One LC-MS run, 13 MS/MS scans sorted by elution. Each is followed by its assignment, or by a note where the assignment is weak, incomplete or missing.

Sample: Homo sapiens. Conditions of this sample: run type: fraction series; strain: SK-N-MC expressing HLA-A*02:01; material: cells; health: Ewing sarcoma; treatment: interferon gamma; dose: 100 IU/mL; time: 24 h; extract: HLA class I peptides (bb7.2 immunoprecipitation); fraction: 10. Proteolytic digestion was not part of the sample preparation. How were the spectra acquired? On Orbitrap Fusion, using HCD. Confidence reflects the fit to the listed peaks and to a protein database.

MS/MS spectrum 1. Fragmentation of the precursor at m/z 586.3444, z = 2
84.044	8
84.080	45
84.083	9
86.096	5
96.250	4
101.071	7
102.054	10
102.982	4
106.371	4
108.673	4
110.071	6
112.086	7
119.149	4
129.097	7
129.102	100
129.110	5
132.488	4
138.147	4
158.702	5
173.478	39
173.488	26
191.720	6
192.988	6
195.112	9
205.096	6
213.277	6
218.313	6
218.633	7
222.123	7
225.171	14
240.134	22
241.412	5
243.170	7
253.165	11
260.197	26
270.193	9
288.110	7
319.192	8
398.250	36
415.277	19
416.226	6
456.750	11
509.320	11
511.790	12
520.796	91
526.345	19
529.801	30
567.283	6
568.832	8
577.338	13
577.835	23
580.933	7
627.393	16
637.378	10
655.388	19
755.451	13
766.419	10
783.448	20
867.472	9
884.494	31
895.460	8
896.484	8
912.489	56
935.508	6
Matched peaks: 260.197 y2 +KL, 270.193 b2 +RL, 398.250 b3 +Q, 526.345 b4 +K, 655.388 b5 +E, 783.448 b6 +Q, 912.489 b7 +E, 456.750 b7++, 520.796 b8++ +K, 243.170 y2-NH3, 253.165 b2-NH3, 509.320 b4-NH3, 637.378 b5-H2O, 319.192 b5-H2O++, 766.419 b6-NH3, 895.460 b7-NH3, 511.790 b8-H2O++, 627.393 a5, 755.451 a6, 884.494 a7, 577.338 p-H2O++, 577.835 p-NH3++, 84.044 immonium E-H2O, 84.080 immonium K-NH3, 86.096 immonium L/I, 101.071 immonium Q, 102.054 immonium E, 112.086 immonium R-NH3
Possible sequences: {"RLQKEQEKL": 0.99}
Intensity explained: 56% | Source protein: Eukaryotic translation initiation factor 4B (EIF4B, P23588)

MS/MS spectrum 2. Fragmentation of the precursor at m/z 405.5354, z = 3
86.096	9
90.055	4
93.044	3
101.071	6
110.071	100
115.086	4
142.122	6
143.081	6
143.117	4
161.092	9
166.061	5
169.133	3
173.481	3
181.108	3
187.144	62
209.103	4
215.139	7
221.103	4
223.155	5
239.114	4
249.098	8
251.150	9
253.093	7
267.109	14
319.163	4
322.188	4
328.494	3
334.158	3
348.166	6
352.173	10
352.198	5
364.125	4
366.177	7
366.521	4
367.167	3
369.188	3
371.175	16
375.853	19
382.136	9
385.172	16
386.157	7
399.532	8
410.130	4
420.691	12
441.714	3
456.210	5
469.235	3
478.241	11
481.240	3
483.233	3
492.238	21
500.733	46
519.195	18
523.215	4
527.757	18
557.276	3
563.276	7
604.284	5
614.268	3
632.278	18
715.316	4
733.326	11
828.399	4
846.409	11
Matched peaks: 90.055 y1 +A, 161.092 y2 +A, 369.188 y4 +HA, 500.733 y9++, 334.158 y9+++, 557.276 y10++ +I, 215.139 b2 +TI, 352.198 b3 +H, 481.240 b4 +E, 733.326 b6 +HD, 367.167 b6++, 846.409 b7 +L, 492.238 b8++ +H, 527.757 b9++ +A, 563.276 b10++ +A, 143.081 y2-H2O, 715.316 b6-H2O, 828.399 b7-H2O, 483.233 b8-H2O++, 187.144 a2, 399.532 p-H2O+++, 181.108 int(HA-CO), 209.103 int(HA), 223.155 int(IH-CO), 239.114 int(HE-CO), 249.098 int(HE-H2O), 251.150 int(IH), 253.093 int(HD), 267.109 int(HE), 322.188 int(LHA), 364.125 int(EHD-H2O), 366.177 int(HDL), 382.136 int(EHD), 519.195 int(HEHD), 86.096 immonium L/I, 110.071 immonium H
Possible sequences: {"TIHEHDLHAAA": 0.99}
Intensity explained: 70% | Source protein: Zinc transporter ZIP10 (SLC39A10, Q9ULF5)

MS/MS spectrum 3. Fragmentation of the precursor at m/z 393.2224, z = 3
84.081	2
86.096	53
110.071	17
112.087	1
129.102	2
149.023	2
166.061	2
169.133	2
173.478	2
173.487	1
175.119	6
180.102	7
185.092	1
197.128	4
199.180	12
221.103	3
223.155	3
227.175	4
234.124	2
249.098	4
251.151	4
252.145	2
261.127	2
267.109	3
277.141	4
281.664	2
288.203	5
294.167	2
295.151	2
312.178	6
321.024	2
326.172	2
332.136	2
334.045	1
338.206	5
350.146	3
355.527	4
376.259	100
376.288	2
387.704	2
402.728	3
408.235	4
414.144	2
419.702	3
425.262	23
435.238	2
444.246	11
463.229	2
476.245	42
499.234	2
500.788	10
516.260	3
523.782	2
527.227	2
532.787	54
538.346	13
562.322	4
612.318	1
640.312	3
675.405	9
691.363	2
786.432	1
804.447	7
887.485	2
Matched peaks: 538.346 y4, 675.405 y5 +H, 338.206 y5++, 804.447 y6 +E, 402.728 y6++, 476.245 y7++ +M(+15.99), 532.787 y8++ +L, 355.527 y8+++, 227.175 b2 +LL, 640.312 b5 +M(+15.99)EH, 523.782 b8++ +HRI, 786.432 y6-H2O, 887.485 y7-CH4SO, 444.246 y7-CH4SO++, 500.788 y8-CH4SO++, 199.180 a2, 612.318 a5, 249.098 int(EH-H2O), 261.127 int(LM(+15.99)), 267.109 int(EH), 294.167 int(HR), 414.144 int(M(+15.99)EH), 527.227 int(LM(+15.99)EH), 86.096 immonium L/I, 110.071 immonium H, 112.087 immonium R-NH3
Possible sequences: {"LLM(+15.99)EHHRII": 0.99}
Intensity explained: 55% | Source protein: Neuron navigator 3 (NAV3, Q8IVL0)

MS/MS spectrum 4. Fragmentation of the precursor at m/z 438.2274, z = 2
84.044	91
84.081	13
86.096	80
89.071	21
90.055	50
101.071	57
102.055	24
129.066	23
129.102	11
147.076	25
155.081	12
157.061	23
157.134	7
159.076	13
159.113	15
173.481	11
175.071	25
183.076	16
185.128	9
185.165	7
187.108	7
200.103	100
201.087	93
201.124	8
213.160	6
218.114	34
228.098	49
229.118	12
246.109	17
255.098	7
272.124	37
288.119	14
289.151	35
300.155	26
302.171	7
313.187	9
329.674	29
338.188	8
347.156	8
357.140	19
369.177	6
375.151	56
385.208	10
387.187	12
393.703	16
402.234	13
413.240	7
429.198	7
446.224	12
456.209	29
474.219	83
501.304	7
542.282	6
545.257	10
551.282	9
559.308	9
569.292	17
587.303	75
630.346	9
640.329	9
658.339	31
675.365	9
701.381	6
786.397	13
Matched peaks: 90.055 y1 +A, 218.114 y2 +Q, 289.151 y3 +A, 402.234 y4 +I, 501.304 y5 +V, 630.346 y6 +E, 701.381 y7 +A, 175.071 b2 +SS, 246.109 b3 +A, 375.151 b4 +E, 474.219 b5 +V, 587.303 b6 +I, 658.339 b7 +A, 786.397 b8 +Q, 200.103 y2-H2O, 201.087 y2-NH3, 272.124 y3-NH3, 385.208 y4-NH3, 157.061 b2-H2O, 228.098 b3-H2O, 357.140 b4-H2O, 456.209 b5-H2O, 569.292 b6-H2O, 640.329 b7-H2O, 147.076 a2, 347.156 a4, 446.224 a5, 559.308 a6, 157.134 int(IA-CO), 159.076 int(SA), 185.128 int(IA), 185.165 int(VI-CO), 201.124 int(EV-CO), 213.160 int(VI), 229.118 int(EV), 288.119 int(SAE), 300.155 int(AEV), 313.187 int(IAQ), 387.187 int(SAEV), 413.240 int(AEVI), 84.044 immonium E-H2O, 86.096 immonium L/I, 101.071 immonium Q, 102.055 immonium E
Possible sequences: {"SSAEVIAQA": 0.99}
Intensity explained: 84% | Source protein: Dihydropyrimidinase-related protein 2 (DPYSL2, Q16555)

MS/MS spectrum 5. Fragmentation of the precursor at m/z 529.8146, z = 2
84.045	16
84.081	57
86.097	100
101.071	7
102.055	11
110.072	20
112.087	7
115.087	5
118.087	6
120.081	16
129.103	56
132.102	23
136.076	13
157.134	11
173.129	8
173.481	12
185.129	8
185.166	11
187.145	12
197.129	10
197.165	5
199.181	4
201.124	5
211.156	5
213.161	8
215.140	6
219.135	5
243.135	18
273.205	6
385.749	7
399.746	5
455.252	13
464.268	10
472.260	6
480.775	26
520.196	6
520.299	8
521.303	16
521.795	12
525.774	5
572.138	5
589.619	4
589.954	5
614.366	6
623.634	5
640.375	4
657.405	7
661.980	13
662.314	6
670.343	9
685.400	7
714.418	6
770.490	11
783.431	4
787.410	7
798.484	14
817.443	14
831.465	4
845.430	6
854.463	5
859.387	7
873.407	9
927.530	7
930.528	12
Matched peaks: 132.102 y1 +L, 817.443 y7, 930.528 y8 +L, 614.366 b5, 685.400 b6 +A, 798.484 b7 +I, 399.746 b7++, 927.530 b8 +E, 464.268 b8++, 243.135 y2-H2O, 657.405 a6, 770.490 a7, 521.303 p-NH3++, 84.045 immonium E-H2O, 84.081 immonium K-NH3, 86.097 immonium L/I, 102.055 immonium E, 112.087 immonium R-NH3
Possible sequences: {"KLTRDAIEL": 0.99}
Intensity explained: 45% | Source protein: Protein farnesyltransferase/geranylgeranyltransferase type-1 subunit alpha (FNTA, P49354)

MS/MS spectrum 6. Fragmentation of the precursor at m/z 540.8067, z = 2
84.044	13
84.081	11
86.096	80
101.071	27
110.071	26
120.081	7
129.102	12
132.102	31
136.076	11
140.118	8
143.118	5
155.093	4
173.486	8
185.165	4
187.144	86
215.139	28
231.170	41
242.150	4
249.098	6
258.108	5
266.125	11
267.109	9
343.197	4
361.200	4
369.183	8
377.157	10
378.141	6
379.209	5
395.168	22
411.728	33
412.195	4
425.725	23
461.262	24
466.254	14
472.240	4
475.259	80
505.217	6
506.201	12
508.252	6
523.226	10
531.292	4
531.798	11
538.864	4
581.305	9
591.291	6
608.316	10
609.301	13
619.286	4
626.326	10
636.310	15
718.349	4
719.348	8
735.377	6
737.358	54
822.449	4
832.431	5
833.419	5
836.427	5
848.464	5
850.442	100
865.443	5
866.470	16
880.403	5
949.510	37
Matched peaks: 132.102 y1 +L, 231.170 y2 +V, 866.470 y7, 215.139 b2 +TL, 343.197 b3 +Q, 472.240 b4 +E, 609.301 b5 +H, 737.358 b6 +Q, 369.183 b6++, 850.442 b7 +I, 425.725 b7++, 949.510 b8 +V, 475.259 b8++, 361.200 y6-NH3++, 848.464 y7-H2O, 591.291 b5-H2O, 719.348 b6-H2O, 832.431 b7-H2O, 833.419 b7-NH3, 466.254 b8-H2O++, 187.144 a2, 581.305 a5, 822.449 a7, 531.798 p-H2O++, 242.150 int(LQ), 249.098 int(EH-H2O), 258.108 int(QE), 266.125 int(HQ), 267.109 int(EH), 377.157 int(QEH-H2O), 379.209 int(HQI), 395.168 int(QEH), 508.252 int(LQEH), 523.226 int(QEHQ), 84.044 immonium E-H2O, 86.096 immonium L/I, 101.071 immonium Q, 110.071 immonium H
Possible sequences: {"TLQEHQIVL": 0.99}
Intensity explained: 78% | Source protein: Small ribosomal subunit protein uS12m (MRPS12, O15235)

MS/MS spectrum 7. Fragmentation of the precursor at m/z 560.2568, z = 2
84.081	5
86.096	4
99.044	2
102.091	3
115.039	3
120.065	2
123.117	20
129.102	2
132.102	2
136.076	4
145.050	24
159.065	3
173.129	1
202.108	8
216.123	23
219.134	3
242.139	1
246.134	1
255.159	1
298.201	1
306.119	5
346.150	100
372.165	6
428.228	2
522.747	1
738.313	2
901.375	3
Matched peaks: 120.065 y1 +T, 219.134 y2 +V, 738.313 b6, 901.375 b7 +Y, 86.096 immonium L/I, 136.076 immonium Y
Possible sequences: {"AM(+15.99)DQLYYVT": 0.80, "none of these": 0.20}

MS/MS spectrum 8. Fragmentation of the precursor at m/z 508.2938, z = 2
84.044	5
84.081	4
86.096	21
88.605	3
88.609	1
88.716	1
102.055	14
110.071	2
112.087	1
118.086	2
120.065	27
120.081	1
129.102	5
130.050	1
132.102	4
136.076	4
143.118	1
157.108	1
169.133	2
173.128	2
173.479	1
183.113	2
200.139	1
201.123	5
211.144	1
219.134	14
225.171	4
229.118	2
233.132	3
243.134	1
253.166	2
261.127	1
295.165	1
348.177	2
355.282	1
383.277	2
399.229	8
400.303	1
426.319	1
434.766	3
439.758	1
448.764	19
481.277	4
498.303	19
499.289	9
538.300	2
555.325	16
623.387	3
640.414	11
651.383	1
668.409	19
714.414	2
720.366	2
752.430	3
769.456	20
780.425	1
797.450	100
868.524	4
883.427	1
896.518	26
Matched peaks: 120.065 y1 +T, 219.134 y2 +V, 348.177 y3 +E, 383.277 b3 +RLL, 498.303 b4 +D, 555.325 b5 +G, 668.409 b6 +L, 797.450 b7 +E, 399.229 b7++, 896.518 b8 +V, 448.764 b8++, 102.055 y1-H2O, 201.123 y2-H2O, 253.166 b2-NH3, 481.277 b4-NH3, 538.300 b5-NH3, 651.383 b6-NH3, 780.425 b7-NH3, 439.758 b8-H2O++, 355.282 a3, 640.414 a6, 769.456 a7, 868.524 a8, 499.289 p-H2O++, 229.118 int(LD), 243.134 int(LE), 84.044 immonium E-H2O, 86.096 immonium L/I, 112.087 immonium R-NH3
Possible sequences: {"RLLDGLEVT": 0.99}
Intensity explained: 84% | Source protein: Striatin-interacting protein 1 (STRIP1, Q5VSL9)

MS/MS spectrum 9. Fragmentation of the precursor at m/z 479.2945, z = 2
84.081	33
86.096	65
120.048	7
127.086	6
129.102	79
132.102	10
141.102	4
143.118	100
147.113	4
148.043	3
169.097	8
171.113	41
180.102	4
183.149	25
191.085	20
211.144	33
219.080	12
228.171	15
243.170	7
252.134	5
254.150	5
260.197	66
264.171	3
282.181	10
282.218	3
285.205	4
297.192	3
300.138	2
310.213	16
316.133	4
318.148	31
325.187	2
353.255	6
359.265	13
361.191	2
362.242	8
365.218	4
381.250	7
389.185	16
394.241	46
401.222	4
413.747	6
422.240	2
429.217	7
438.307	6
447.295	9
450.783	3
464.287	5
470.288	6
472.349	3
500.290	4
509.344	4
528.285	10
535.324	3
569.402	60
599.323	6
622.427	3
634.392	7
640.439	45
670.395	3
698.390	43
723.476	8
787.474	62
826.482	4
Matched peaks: 132.102 y1 +L, 260.197 y2 +K, 359.265 y3 +V, 472.349 y4 +L, 569.402 y5 +P, 285.205 y5++, 640.439 y6 +A, 787.474 y7 +M(+15.99), 394.241 y7++, 450.783 y8++ +L, 171.113 b2 +GL, 318.148 b3 +M(+15.99), 389.185 b4 +A, 599.323 b6 +PL, 698.390 b7 +V, 826.482 b8 +K, 413.747 b8++, 243.170 y2-NH3, 723.476 y7-CH4SO, 362.242 y7-CH4SO++, 254.150 b3-CH4SO, 300.138 b3-H2O, 325.187 b4-CH4SO, 422.240 b5-CH4SO, 535.324 b6-CH4SO, 634.392 b7-CH4SO, 143.118 a2, 361.191 a4, 670.395 a7, 447.295 p-CH4SO++, 470.288 p-H2O++, 141.102 int(AP-CO), 169.097 int(AP), 183.149 int(PL-CO), 191.085 int(M(+15.99)A-CO), 211.144 int(PL), 219.080 int(M(+15.99)A), 228.171 int(VK), 282.181 int(APL), 310.213 int(PLV), 316.133 int(M(+15.99)AP), 381.250 int(APLV), 429.217 int(LM(+15.99)AP), 438.307 int(PLVK), 84.081 immonium K-NH3, 86.096 immonium L/I
Possible sequences: {"GLM(+15.99)APLVKL": 0.99}
Intensity explained: 85% | Source protein: Calcium homeostasis endoplasmic reticulum protein (CHERP, Q8IWX8)

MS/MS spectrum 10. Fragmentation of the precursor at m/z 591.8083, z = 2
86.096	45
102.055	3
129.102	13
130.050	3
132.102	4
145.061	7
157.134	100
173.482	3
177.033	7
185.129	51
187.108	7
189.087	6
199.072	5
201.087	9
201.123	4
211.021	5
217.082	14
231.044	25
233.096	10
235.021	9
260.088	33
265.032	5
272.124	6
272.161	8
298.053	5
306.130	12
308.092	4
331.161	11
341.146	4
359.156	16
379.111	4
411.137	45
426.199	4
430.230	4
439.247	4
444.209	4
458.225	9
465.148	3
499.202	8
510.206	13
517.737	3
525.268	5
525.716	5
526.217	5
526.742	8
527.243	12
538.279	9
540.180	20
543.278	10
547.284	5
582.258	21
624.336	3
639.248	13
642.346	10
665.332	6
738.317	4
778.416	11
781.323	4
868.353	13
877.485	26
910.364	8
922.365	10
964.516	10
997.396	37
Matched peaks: 306.130 y3 +SEA, 665.332 b5, 778.416 b6 +L, 877.485 b7 +V, 439.247 b7++, 964.516 b8 +S, 547.284 b9++ +E, 201.087 y2-H2O, 538.279 b9-H2O++, 86.096 immonium L/I, 102.055 immonium E
Possible sequences: {"KLFEM(+15.99)LVSEA": 0.99}
Intensity explained: 18% | Source protein: FHF complex subunit HOOK-interacting protein 1B (FHIP1B, Q8N612)

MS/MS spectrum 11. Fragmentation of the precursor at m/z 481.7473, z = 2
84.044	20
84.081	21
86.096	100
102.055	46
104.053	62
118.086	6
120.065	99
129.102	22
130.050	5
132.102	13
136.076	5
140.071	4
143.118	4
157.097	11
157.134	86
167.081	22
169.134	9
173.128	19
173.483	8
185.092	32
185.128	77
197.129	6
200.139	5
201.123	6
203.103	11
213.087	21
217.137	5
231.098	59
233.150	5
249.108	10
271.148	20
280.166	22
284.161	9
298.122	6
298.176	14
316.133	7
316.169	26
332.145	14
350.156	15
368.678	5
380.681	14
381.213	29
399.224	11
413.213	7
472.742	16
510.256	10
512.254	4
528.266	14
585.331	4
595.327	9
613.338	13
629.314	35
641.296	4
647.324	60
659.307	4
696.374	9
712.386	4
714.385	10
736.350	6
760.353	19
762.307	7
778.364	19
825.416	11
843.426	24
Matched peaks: 120.065 y1 +T, 249.108 y2 +E, 350.156 y3 +T, 647.324 y6 +PSL, 778.364 y7 +M, 185.128 b2 +AL, 316.169 b3 +M, 613.338 b6 +PSL, 714.385 b7 +T, 843.426 b8 +E, 102.055 y1-H2O, 231.098 y2-H2O, 332.145 y3-H2O, 629.314 y6-H2O, 760.353 y7-H2O, 595.327 b6-H2O, 696.374 b7-H2O, 825.416 b8-H2O, 157.134 a2, 472.742 p-H2O++, 157.097 int(PS-CO), 167.081 int(PS-H2O), 173.128 int(SL-CO), 185.092 int(PS), 201.123 int(SL), 280.166 int(PSL-H2O), 298.122 int(MPS-H2O), 298.176 int(PSL), 316.133 int(MPS), 399.224 int(PSLT), 528.266 int(PSLTE), 84.044 immonium E-H2O, 86.096 immonium L/I, 104.053 immonium M
Possible sequences: {"ALMPSLTET": 0.99}
Intensity explained: 78% | Source protein: Amyloid-beta precursor protein (APP, P05067)

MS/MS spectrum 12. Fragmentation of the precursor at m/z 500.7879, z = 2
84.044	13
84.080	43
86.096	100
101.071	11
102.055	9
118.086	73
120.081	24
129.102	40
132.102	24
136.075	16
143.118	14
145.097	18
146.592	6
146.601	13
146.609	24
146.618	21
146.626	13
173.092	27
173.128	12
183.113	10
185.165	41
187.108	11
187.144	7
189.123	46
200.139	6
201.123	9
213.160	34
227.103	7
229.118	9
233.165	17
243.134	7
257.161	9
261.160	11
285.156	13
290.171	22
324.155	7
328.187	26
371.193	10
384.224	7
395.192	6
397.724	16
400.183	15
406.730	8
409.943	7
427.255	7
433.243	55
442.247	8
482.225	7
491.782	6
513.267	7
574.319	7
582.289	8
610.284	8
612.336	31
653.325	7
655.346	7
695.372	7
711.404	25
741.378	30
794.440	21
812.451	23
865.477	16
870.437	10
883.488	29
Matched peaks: 118.086 y1 +V, 189.123 y2 +A, 290.171 y3 +T, 574.319 y7, 213.160 b2 +VL, 328.187 b3 +D, 427.255 b4 +V, 612.336 b7 +GGA, 711.404 b8 +V, 812.451 b9 +T, 883.488 b10 +A, 794.440 b9-H2O, 865.477 b10-H2O, 185.165 a2, 491.782 p-H2O++, 145.097 int(TA-CO), 173.092 int(TA), 173.128 int(VT-CO), 183.113 int(VT-H2O), 201.123 int(VT), 229.118 int(LD), 285.156 int(VGGA), 86.096 immonium L/I
Possible sequences: {"VLDVGGAVTAV": 0.99}
Intensity explained: 51% | Source protein: Elongator complex protein 2 (ELP2, Q6IA86)

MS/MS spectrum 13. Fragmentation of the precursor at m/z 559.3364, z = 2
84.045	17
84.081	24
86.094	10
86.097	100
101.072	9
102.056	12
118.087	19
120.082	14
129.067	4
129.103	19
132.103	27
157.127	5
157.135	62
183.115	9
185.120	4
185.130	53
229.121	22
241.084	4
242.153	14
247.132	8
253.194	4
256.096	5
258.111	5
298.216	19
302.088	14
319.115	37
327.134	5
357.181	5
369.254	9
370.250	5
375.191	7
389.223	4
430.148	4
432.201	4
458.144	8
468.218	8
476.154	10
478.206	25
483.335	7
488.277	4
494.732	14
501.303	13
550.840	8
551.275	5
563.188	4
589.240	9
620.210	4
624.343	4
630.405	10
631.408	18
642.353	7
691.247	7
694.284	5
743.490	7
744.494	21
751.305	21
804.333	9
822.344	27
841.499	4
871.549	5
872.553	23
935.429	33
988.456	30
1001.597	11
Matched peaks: 118.087 y1 +V, 247.132 y2 +E, 375.191 y3 +Q, 488.277 y4 +I, 370.250 b3 +KLQ, 483.335 b4 +L, 630.405 b5 +F, 743.490 b6 +I, 871.549 b7 +Q, 229.121 y2-H2O, 357.181 y3-H2O, 389.223 int(QLF), 84.045 immonium E-H2O, 84.081 immonium K-NH3, 86.097 immonium L/I, 101.072 immonium Q, 102.056 immonium E, 120.082 immonium F
Possible sequences: {"KLQLFIQEV": 0.99}
Intensity explained: 30% | Source protein: Conserved oligomeric Golgi complex subunit 7 (COG7, P83436)